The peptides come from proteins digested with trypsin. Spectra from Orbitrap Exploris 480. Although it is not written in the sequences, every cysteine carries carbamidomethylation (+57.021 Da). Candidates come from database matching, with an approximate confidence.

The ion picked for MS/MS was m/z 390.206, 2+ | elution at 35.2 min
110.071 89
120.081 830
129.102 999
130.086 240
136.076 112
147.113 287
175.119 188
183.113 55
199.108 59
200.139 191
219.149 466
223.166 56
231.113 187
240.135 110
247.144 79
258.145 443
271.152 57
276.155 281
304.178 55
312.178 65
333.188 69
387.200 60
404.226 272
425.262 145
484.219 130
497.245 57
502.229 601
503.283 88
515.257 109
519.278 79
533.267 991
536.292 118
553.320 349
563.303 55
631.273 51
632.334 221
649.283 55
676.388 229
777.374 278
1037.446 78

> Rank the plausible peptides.
#1 FVEAGTR (secure)

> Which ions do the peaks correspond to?
y1 +R at 175.119, y3 +GT at 333.188, y4 +A at 404.226, y5 +E at 533.267, y6 +V at 632.334, b2 +FV at 247.144, y4-NH3 at 387.200, y5-H2O at 515.257, a2 at 219.149, immonium F at 120.081

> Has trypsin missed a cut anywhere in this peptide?
There are none.

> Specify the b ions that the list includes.
b2.

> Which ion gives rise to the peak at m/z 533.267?
m/z 533.267 is due to y5, that is, the last 5 residues (EAGTR), charge 1+.